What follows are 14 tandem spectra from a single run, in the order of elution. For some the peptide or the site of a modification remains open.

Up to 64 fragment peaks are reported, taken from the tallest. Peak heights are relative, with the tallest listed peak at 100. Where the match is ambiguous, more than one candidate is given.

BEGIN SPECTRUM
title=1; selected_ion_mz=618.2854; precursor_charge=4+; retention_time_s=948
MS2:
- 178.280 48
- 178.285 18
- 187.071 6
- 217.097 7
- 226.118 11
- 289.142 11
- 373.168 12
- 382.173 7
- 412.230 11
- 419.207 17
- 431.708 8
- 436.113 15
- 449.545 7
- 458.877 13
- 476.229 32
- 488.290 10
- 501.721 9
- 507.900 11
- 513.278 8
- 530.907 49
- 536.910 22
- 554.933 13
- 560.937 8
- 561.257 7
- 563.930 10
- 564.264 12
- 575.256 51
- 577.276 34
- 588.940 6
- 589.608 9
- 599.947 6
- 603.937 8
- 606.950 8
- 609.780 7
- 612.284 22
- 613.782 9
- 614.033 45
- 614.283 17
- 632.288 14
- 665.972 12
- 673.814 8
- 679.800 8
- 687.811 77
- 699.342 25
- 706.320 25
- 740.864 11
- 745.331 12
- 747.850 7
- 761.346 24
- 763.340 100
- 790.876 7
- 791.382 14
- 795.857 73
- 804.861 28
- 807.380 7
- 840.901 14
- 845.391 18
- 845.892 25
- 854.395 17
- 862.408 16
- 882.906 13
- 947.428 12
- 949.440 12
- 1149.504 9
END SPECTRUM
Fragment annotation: 419.207 (y3) | 476.229 (y4) | 577.276 (y5) | 289.142 (y5 2+) | 706.320 (y6) | 763.340 (y7) | 382.173 (y7 2+) | 862.408 (y8) | 431.708 (y8 2+) | 949.440 (y9) | 501.721 (b7 2+) | 1149.504 (b8) | 575.256 (b8 2+) | 687.811 (b10 2+) | 458.877 (b10 3+) | 761.346 (b11 2+) | 507.900 (b11 3+) | 804.861 (b12 2+) | 536.910 (b12 3+) | 854.395 (b13 2+) | 882.906 (b14 2+) | 588.940 (b14 3+) | 947.428 (b15 2+) | 412.230 (y4-CH4SO) | 513.278 (y5-CH4SO) | 699.342 (y7-CH4SO) | 745.331 (y7-H2O) | 373.168 (y7-H2O 2+) | 795.857 (b12-H2O 2+) | 613.782 (parent-H2O 4+) | 614.033 (parent-NH3 4+) | 187.071 (int(GE)) | 226.118 (int(PQ)) | 614.283 (parent-NH3 4+ isotope)
Candidate: RFM(ox)HHYNFPQFSVGETGPM(ox)R - confident
Formula: C110H156N32O30S2; Backbone bonds with an ion: 10 of 19; Source protein: Polyribonucleotide nucleotidyltransferase (pnp, P50849); Position in protein: 376-395; Observed mass: 2469.112 Da; Order taken from the database: R1-N7, P9-Q10, P18-R20

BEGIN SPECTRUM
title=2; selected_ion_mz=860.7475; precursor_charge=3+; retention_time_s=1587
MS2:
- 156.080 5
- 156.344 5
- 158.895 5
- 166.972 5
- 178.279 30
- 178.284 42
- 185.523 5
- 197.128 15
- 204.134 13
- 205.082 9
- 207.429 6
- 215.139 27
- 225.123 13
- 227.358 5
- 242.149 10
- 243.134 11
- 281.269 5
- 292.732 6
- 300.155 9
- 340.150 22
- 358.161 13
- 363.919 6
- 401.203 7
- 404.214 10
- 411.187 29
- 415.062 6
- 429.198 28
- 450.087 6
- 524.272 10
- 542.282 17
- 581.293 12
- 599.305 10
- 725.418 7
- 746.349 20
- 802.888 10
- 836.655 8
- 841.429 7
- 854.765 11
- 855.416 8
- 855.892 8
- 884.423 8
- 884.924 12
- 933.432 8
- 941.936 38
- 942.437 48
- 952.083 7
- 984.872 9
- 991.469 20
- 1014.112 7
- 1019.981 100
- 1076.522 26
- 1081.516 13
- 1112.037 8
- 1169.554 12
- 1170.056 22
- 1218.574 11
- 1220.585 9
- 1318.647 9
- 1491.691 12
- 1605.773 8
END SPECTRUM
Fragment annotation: 204.134 (y2) | 404.214 (y4) | 1081.516 (y10) | 1218.574 (y11) | 1491.691 (y13) | 746.349 (y13 2+) | 802.888 (y14 2+) | 884.423 (y15 2+) | 941.936 (y16 2+) | 991.469 (y17 2+) | 1019.981 (y18 2+) | 1076.522 (y19 2+) | 1112.037 (y20 2+) | 1169.554 (y21 2+) | 243.134 (b2) | 358.161 (b3) | 429.198 (b4) | 542.282 (b5) | 599.305 (b6) | 225.123 (b2-H2O) | 340.150 (b3-H2O) | 411.187 (b4-H2O) | 524.272 (b5-H2O) | 581.293 (b6-H2O) | 215.139 (a2) | 401.203 (a4) | 242.149 (int(LQ)) | 300.155 (int(IDA)) | 884.924 (y15 2+ isotope) | 942.437 (y16 2+ isotope) | 1170.056 (y21 2+ isotope)
Candidate: EIDALGVDYIC[+71.0371]VHTGYDLQAEGK - probable
Source protein: 3-hexulose-6-phosphate synthase (hxlA, P42405); Position in protein: 122-144; Observed mass: 2579.221 Da

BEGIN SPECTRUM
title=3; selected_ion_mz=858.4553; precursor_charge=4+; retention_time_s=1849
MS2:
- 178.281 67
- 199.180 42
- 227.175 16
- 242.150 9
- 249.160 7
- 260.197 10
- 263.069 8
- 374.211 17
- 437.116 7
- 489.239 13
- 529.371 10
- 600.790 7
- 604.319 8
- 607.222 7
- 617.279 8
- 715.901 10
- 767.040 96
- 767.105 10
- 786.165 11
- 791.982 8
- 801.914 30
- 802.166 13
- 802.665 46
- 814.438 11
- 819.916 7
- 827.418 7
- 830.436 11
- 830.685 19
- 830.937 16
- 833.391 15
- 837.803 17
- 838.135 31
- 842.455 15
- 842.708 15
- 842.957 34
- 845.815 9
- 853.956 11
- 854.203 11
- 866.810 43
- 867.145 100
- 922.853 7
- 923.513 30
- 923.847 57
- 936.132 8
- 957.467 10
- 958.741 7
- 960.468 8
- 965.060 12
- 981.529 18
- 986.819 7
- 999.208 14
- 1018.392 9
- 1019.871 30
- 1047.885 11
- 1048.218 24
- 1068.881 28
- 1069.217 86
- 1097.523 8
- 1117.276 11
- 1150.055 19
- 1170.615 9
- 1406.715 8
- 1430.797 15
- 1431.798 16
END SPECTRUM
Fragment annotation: 260.197 (y2) | 529.371 (y5) | 1430.797 (y14) | 715.901 (y14 2+) | 965.060 (y19 2+) | 767.105 (y22 3+) | 837.803 (y24 3+) | 866.810 (y25 3+) | 923.513 (y27 3+) | 981.529 (y28 3+) | 1019.871 (y29 3+) | 1068.881 (y30 3+) | 801.914 (y30 4+) | 227.175 (b2) | 374.211 (b3) | 489.239 (b4) | 833.391 (b7) | 199.180 (a2) | 842.455 (parent-CH4SO 4+) | 853.956 (parent-H2O 4+) | 854.203 (parent-NH3 4+) | 242.150 (int(AAV)) | 437.116 (int(M[+15.9949]DC[+71.0371])) | 802.166 (y30 4+ isotope) | 838.135 (y24 3+ isotope) | 842.708 (parent-CH4SO 4+ isotope) | 842.957 (parent-CH4SO 4+ 2nd isotope) | 867.145 (y25 3+ isotope) | 923.847 (y27 3+ isotope) | 1069.217 (y30 3+ isotope) | 1431.798 (y14 isotope)
Candidate: ILM[+15.9949]DC[+71.0371]GISPDDRVGVLTKPSLEM[+15.9949]SAAVLGVLK - probable
Observed mass: 3429.792 Da

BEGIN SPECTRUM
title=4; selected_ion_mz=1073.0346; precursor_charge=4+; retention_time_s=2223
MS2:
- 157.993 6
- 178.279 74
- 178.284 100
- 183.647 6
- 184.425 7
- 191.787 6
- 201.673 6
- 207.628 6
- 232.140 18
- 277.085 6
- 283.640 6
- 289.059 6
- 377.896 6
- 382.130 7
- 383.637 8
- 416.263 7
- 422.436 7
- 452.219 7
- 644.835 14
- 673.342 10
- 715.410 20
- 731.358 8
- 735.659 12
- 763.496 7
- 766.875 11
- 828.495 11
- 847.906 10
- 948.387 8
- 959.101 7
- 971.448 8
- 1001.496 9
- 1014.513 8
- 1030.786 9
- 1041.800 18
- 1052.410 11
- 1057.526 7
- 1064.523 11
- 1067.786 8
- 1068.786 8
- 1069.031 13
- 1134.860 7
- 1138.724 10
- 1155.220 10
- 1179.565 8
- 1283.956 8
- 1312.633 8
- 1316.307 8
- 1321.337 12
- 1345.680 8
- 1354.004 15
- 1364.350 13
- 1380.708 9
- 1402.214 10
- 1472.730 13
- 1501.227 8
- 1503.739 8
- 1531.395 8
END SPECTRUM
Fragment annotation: 232.140 (y2) | 416.263 (y4) | 715.410 (y7) | 828.495 (y8) | 644.835 (y12 2+) | 1345.680 (y13) | 673.342 (y13 2+) | 766.875 (b13 2+) | 1472.730 (b27 2+) | 1501.227 (b28 2+) | 1068.786 (parent-NH3 4+) | 1069.031 (parent-NH3 4+ isotope)
Candidate: SNQGTC[+71.0371]YNQRPIVSVGDEVVKGEILADGPSM[+15.9949]ELGELALGR - possible
Observed mass: 4288.109 Da

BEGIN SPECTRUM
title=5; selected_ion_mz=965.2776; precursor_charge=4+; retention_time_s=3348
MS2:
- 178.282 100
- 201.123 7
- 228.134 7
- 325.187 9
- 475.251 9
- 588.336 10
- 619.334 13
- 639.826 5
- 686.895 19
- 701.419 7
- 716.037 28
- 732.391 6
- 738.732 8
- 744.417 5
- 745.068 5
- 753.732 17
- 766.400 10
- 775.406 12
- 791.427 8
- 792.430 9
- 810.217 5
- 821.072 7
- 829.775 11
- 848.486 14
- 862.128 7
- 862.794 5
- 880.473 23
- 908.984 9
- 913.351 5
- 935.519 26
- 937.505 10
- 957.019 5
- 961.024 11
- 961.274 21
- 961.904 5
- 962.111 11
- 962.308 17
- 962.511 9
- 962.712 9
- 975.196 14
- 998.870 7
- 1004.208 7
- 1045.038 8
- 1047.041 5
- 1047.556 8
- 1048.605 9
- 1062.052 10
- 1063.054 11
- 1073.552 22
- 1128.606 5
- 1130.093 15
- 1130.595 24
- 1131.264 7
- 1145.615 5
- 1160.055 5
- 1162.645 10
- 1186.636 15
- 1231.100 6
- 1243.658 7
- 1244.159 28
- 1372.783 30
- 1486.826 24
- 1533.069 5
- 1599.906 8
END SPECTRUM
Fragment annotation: 475.251 (y4) | 588.336 (y5) | 701.419 (y6) | 848.486 (y7) | 935.519 (y8) | 1048.605 (y9) | 1162.645 (y10) | 1372.783 (y12) | 686.895 (y12 2+) | 1486.826 (y13) | 1599.906 (y14) | 619.334 (b11 2+) | 775.406 (b15 2+) | 880.473 (b17 2+) | 908.984 (b18 2+) | 1045.038 (b21 2+) | 1073.552 (b22 2+) | 716.037 (b22 3+) | 1130.093 (b23 2+) | 753.732 (b23 3+) | 1186.636 (b24 2+) | 791.427 (b24 3+) | 1243.658 (b25 2+) | 937.505 (b28 3+) | 975.196 (b29 3+) | 1004.208 (b30 3+) | 201.123 (y2-NH3) | 1145.615 (y10-NH3) | 766.400 (b15-H2O 2+) | 961.024 (parent-NH3 4+) | 228.134 (int(LN)) | 325.187 (int(LNP)) | 961.274 (parent-NH3 4+ isotope) | 1130.595 (b23 2+ isotope)
Candidate: KLEELGVHAIM(ox)PGASPIGSGQGILNPLNLSFIIEQAK - probable
Formula: C173H285N45O52S; Backbone bonds with an ion: 16 of 36; Source protein: Thiazole synthase (thiG, O31618); Position in protein: 142-178; Observed mass: 3857.081 Da; Order taken from the database: K1-M11, P12-S15, P16-I17, S19-Q21, P26-L27, E34-K37

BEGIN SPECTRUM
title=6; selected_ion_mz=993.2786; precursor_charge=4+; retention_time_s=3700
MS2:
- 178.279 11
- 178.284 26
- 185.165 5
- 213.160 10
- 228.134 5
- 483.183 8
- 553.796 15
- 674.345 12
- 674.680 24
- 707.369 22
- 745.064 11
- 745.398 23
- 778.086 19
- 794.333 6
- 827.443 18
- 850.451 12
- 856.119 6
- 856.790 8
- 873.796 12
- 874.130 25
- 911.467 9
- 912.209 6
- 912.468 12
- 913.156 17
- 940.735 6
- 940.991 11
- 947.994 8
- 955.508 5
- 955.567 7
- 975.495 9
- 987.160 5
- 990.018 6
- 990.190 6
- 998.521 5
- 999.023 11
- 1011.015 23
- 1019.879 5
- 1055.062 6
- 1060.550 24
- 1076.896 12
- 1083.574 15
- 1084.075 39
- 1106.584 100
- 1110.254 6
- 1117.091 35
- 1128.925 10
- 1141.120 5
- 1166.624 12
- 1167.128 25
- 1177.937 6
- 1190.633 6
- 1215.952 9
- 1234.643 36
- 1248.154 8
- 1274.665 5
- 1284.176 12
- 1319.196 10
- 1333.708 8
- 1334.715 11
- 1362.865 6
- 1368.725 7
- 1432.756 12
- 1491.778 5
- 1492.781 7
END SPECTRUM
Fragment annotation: 1106.584 (y10) | 553.796 (y10 2+) | 1234.643 (y11) | 1333.708 (y12) | 1491.778 (y14) | 911.467 (b15 2+) | 975.495 (b16 2+) | 1011.015 (b17 2+) | 674.345 (b17 3+) | 1060.550 (b18 2+) | 707.369 (b18 3+) | 1117.091 (b19 2+) | 745.064 (b19 3+) | 1166.624 (b20 2+) | 778.086 (b20 3+) | 856.119 (b22 3+) | 1319.196 (b23 2+) | 1368.725 (b24 2+) | 1432.756 (b25 2+) | 955.508 (b25 3+) | 1274.665 (b22-H2O 2+) | 185.165 (int(VL-CO)) | 213.160 (int(VL)) | 228.134 (int(VQ)) | 674.680 (b17 3+ isotope) | 745.398 (b19 3+ isotope) | 1167.128 (b20 2+ isotope) | 1334.715 (y12 isotope) | 1492.781 (y14 isotope)
Candidate: ERTNELIRPPIC[+71.0371]NVDQAVLVFSAVQPSFSTALLDR - probable
Source protein: Small ribosomal subunit biogenesis GTPase RsgA (rsgA, O34530); Position in protein: 65-99; Observed mass: 3969.085 Da

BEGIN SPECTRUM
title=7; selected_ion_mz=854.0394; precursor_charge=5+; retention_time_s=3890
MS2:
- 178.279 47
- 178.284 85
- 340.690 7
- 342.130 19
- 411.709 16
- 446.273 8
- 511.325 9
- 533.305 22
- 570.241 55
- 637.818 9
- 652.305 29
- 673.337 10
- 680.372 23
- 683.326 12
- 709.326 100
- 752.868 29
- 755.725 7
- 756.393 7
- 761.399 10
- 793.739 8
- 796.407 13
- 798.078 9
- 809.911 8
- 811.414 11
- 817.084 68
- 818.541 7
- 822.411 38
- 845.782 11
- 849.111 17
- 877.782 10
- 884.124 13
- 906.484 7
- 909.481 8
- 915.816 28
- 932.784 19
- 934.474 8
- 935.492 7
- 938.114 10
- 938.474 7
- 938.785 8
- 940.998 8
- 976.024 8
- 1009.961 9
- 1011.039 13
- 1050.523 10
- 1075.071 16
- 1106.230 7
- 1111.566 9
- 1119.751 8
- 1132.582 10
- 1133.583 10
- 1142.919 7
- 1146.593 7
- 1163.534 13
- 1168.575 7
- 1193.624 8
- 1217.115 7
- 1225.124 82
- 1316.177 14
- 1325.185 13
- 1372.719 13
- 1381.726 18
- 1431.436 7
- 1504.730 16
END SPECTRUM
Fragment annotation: 652.305 (y5) | 709.326 (y6) | 822.411 (y7) | 411.709 (y7 2+) | 935.492 (y8) | 1050.523 (y9) | 1504.730 (y13) | 752.868 (y13 2+) | 511.325 (b5) | 637.818 (b12 2+) | 673.337 (b13 2+) | 1011.039 (b20 2+) | 1075.071 (b21 2+) | 1132.582 (b22 2+) | 798.078 (b23 3+) | 1225.124 (b24 2+) | 817.084 (b24 3+) | 1325.185 (b26 2+) | 1381.726 (b27 2+) | 1316.177 (b26-H2O 2+) | 1372.719 (b27-H2O 2+) | 342.130 (int(PED)) | 570.241 (int(PEDLD)) | 683.326 (int(PEDLDI))
Candidate: KPTAILSATDEM(ox)ALGIIHAAQDQGLSIPEDLDIIGFDNTR - probable
Formula: C185H301N49O64S; Backbone bonds with an ion: 15 of 39; Source protein: Catabolite control protein A (ccpA, P25144); Position in protein: 240-279; Observed mass: 4265.161 Da; Order taken from the database: K1-I5, L6-M12, L14-A20, L25-S26, P28-L31, F36-R40

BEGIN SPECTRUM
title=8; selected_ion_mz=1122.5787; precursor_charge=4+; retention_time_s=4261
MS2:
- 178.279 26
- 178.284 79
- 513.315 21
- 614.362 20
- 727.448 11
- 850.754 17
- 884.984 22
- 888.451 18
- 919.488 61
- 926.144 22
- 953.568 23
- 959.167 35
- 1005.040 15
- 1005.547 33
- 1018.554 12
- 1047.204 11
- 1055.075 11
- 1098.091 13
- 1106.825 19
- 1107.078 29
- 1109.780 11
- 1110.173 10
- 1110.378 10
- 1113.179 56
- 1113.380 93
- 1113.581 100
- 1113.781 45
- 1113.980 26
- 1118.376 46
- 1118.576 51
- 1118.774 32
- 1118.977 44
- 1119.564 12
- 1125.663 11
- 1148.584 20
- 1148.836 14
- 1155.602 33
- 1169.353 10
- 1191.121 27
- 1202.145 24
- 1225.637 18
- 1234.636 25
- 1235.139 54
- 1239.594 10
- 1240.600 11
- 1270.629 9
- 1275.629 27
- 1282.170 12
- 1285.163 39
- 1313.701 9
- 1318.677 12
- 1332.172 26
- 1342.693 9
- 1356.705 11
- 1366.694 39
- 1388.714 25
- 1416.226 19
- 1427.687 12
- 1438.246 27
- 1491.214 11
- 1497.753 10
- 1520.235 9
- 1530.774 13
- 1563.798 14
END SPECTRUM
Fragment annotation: 953.568 (y9) | 884.984 (y16 2+) | 1005.547 (y18 2+) | 1239.594 (b21 2+)
Candidate: DSM(ox)TVGHIINEFFEQKIEETLIQPTFIYGHPVEISPLAK - possible
Observed mass: 4486.286 Da

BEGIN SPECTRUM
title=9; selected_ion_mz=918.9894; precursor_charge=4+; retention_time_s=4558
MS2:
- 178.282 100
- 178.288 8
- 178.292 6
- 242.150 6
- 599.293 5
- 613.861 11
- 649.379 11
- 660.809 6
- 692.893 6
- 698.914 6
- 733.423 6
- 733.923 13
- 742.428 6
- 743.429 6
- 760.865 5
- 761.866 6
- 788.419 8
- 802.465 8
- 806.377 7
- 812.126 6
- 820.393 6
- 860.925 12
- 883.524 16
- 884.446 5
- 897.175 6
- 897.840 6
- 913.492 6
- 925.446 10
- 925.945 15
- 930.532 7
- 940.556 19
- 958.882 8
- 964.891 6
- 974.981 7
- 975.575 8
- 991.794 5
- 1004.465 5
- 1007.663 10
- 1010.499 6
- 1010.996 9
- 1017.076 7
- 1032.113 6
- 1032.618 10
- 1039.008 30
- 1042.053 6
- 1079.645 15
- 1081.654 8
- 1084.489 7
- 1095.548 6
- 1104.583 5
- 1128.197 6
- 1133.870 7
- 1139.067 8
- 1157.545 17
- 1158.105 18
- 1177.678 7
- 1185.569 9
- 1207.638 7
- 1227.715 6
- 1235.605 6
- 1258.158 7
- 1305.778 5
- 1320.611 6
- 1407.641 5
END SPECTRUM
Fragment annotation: 1157.545 (y11) | 1320.611 (y12) | 660.809 (y12 2+) | 1407.641 (y13) | 760.865 (y14 2+) | 860.925 (y16 2+) | 925.446 (y17 2+) | 974.981 (y18 2+) | 1010.499 (y19 2+) | 1039.008 (y20 2+) | 1095.548 (y21 2+) | 1139.067 (y22 2+) | 883.524 (b8) | 1079.645 (b10) | 613.861 (b11 2+) | 649.379 (b12 2+) | 698.914 (b13 2+) | 742.428 (b14 2+) | 733.423 (b14-H2O 2+) | 733.923 (b14-NH3 2+) | 242.150 (int(LGA)) | 925.945 (y17 2+ isotope) | 1010.996 (y19 2+ isotope)
Candidate: KLVENVSLPVFAVSLGAVESILSYPATMSHAAM(ox)PK - possible or KLVENVSLPVFAVSLGAVESILSYPATM(ox)SHAAMPK - possible
Source protein: Cystathionine beta-lyase MetC (metC, O31632); Position in protein: 314-348; Observed mass: 3671.928 Da

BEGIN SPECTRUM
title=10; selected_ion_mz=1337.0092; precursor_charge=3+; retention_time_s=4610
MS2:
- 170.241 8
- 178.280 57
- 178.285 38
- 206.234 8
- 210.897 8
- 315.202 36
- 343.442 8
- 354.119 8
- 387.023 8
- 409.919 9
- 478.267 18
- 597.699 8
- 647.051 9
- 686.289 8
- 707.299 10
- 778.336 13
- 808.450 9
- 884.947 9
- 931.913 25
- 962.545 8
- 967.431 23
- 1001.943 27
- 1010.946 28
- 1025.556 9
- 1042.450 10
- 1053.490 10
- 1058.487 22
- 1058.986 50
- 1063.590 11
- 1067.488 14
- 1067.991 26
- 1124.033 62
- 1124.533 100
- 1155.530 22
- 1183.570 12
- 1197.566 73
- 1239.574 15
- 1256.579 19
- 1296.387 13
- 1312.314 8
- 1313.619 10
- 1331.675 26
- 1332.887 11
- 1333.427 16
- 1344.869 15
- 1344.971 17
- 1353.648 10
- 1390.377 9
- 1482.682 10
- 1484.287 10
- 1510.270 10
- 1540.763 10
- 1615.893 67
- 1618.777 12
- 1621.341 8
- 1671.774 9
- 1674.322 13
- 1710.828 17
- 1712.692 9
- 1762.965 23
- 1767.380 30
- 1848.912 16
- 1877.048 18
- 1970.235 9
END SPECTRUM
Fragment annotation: 315.202 (y3) | 478.267 (y4) | 1615.893 (y15) | 808.450 (y15 2+) | 1762.965 (y16) | 1484.287 (y27 2+) | 707.299 (b6) | 778.336 (b7) | 1042.450 (b9) | 1155.530 (b10) | 1256.579 (b11) | 931.913 (b16 2+) | 967.431 (b17 2+) | 1010.946 (b18 2+) | 1067.488 (b19 2+) | 1124.033 (b20 2+) | 1197.566 (b21 2+) | 1674.322 (b30 2+) | 1001.943 (b18-H2O 2+) | 1058.487 (b19-H2O 2+) | 1058.986 (b19-NH3 2+) | 1067.991 (b19 2+ isotope) | 1124.533 (b20 2+ isotope)
Candidate: (pyro)-QETIDHATYLTPNEHEASILFPELTISEALALYPAK - probable
Formula: C183H278N42O59; Backbone bonds with an ion: 14 of 35; Source protein: Ribokinase (rbsK, P36945); Position in protein: 171-206; Observed mass: 4008.006 Da; Order taken from the database: Q1-H6, T8-Y9, P12-E16, P22-L30, A31-L32, P34-K36

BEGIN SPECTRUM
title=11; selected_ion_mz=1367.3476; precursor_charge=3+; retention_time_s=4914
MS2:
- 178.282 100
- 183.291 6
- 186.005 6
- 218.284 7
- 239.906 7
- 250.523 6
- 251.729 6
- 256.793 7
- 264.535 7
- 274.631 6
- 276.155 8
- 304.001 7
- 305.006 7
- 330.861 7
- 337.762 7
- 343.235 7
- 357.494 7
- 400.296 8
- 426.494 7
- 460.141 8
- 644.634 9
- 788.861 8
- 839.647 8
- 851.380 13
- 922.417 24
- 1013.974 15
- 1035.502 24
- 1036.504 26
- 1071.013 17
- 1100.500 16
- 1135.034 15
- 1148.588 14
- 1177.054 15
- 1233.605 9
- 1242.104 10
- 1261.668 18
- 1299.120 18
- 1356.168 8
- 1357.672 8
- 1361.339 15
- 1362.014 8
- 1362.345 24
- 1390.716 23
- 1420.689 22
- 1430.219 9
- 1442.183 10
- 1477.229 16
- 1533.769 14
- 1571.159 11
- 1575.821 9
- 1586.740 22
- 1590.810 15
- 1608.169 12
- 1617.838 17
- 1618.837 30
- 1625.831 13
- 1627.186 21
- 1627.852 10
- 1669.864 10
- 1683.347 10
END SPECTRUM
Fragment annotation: 276.155 (y2) | 851.380 (y7) | 922.417 (y8) | 1035.502 (y9) | 1148.588 (y10) | 1261.668 (y11) | 1390.716 (y12) | 1617.838 (y14) | 1618.837 (y29 2+) | 1100.500 (b10) | 1586.740 (b15) | 1013.974 (b19 2+) | 1135.034 (b21 2+) | 1242.104 (b23 2+) | 1299.120 (b24 2+) | 1177.054 (b22-NH3 2+) | 1361.339 (parent-H2O 3+) | 1036.504 (y9 isotope)
Candidate: AFSDDNITHVSGKVDPIDDIETINLELILADMETVEK - probable
Formula: C178H287N43O65S; Backbone bonds with an ion: 14 of 36; Source protein: Ribosome-binding ATPase YchF (ychF, P37518); Position in protein: 106-142; Observed mass: 4099.021 Da; Order taken from the database: A1-T8, H9-V10, S11-D15, P16-D19, I20-E21, T22-I23, D31-V35, E36-K37

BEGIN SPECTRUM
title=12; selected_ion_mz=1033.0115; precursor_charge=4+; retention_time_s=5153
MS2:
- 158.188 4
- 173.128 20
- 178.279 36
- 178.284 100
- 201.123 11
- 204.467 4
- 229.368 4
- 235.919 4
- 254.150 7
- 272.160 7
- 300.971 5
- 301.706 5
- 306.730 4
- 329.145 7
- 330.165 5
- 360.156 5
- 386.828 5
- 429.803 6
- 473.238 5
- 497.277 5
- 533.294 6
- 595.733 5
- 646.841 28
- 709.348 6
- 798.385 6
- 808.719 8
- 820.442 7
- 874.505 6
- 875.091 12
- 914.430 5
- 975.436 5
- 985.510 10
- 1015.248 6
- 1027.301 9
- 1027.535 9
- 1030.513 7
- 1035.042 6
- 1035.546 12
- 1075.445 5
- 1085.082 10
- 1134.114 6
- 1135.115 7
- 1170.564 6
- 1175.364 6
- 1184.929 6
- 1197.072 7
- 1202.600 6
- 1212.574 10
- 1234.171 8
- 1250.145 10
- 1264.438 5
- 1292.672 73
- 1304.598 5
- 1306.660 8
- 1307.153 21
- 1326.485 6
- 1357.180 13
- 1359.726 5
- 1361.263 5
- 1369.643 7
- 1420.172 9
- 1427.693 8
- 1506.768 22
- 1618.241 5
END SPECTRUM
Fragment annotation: 533.294 (y5) | 820.442 (y8) | 1292.672 (y12) | 646.841 (y12 2+) | 1506.768 (y14) | 201.123 (b2) | 330.165 (b3) | 1202.600 (b11) | 1369.643 (b26 2+) | 1197.072 (b23-NH3 2+) | 173.128 (a2) | 254.150 (int(AIS-H2O)) | 272.160 (int(AIS)) | 329.145 (int(NVD)) | 360.156 (int(PDF)) | 473.238 (int(PDFL))
Candidate: TVEDNAFLLQAISGVDKM(ox)DSTSANVDVPDFLSSLTGDIK - possible
Observed mass: 4128.017 Da

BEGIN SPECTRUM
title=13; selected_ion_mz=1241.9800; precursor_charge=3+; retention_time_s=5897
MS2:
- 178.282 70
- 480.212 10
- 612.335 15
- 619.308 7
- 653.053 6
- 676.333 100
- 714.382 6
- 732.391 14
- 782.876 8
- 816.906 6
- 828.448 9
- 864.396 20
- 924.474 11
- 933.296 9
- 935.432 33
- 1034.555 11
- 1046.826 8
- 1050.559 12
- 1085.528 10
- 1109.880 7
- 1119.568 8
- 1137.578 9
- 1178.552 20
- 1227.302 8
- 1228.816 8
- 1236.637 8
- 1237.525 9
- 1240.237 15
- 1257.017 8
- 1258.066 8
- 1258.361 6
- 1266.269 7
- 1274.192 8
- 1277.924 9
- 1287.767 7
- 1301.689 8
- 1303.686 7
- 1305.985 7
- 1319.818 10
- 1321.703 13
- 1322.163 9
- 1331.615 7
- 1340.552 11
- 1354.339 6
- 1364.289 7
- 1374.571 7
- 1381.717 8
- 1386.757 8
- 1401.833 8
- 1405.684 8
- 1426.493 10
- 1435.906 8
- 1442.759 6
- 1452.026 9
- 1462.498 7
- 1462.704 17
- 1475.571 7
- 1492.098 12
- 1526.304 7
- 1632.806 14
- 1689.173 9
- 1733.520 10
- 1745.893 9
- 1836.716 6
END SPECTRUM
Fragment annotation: 480.212 (y4) | 676.333 (y6) | 864.396 (y8) | 935.432 (y9) | 1178.552 (y12) | 1405.684 (y14) | 1462.704 (y15) | 1632.806 (y17) | 816.906 (y17 2+) | 1745.893 (y18) | 1137.578 (b11) | 1321.703 (b13) | 612.335 (y6-CH4SO) | 619.308 (b6-H2O) | 732.391 (b7-H2O) | 1119.568 (b11-H2O) | 1303.686 (b13-H2O)
Candidate: ASIYTTISNSVAIVTDGTAILGLGNIGSVAGMPVM(ox)EGK - probable
Formula: C161H271N41O55S2; Backbone bonds with an ion: 11 of 37; Source protein: NAD-dependent malic enzyme 1 (mleA, P54572); Position in protein: 130-167; Observed mass: 3722.918 Da; Order taken from the database: A1-V11, A12-I13, V14-I20, G22-L23, N25-I26, G27-V29, G31-M32, P33-V34, M35-K38

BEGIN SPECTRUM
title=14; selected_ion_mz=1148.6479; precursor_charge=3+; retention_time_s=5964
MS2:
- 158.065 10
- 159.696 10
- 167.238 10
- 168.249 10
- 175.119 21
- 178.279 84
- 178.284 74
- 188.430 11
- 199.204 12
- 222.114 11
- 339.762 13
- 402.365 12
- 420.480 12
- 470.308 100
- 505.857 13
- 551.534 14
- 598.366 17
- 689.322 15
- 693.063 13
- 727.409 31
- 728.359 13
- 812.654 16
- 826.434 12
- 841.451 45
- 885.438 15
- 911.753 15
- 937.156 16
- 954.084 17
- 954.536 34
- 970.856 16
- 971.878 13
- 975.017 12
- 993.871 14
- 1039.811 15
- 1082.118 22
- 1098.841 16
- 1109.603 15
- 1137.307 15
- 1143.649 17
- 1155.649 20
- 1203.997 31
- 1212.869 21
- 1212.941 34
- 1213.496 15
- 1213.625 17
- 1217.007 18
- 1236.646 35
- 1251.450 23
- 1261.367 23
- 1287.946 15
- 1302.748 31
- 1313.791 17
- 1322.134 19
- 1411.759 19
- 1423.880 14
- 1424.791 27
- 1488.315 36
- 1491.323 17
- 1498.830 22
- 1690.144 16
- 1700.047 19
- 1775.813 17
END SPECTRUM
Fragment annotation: 175.119 (y1) | 470.308 (y4) | 598.366 (y5) | 727.409 (y6) | 841.451 (y7) | 954.536 (y8) | 1411.759 (y12) | 1313.791 (b12)
Candidate: IQPHQLILSVLAGITTSFIEQSLLNEQPVVR - probable
Formula: C156H259N41O46; Backbone bonds with an ion: 8 of 30; Source protein: Pyrroline-5-carboxylate reductase 1 (proH, P0CI77); Position in protein: 102-132; Observed mass: 3442.922 Da; Order taken from the database: I1-A12, G13-I19, E20-L23, P28-V30

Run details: The sample is from Bacillus subtilis subsp. subtilis str. 168. Sample conditions: strain: 168; material: cells, soluble proteome; treatment: in-cell crosslinking with DSSO; extract: crosslinked peptides enriched by cation exchange and size exclusion chromatography. enzyme=trypsin. Instrument: Orbitrap Fusion Lumos.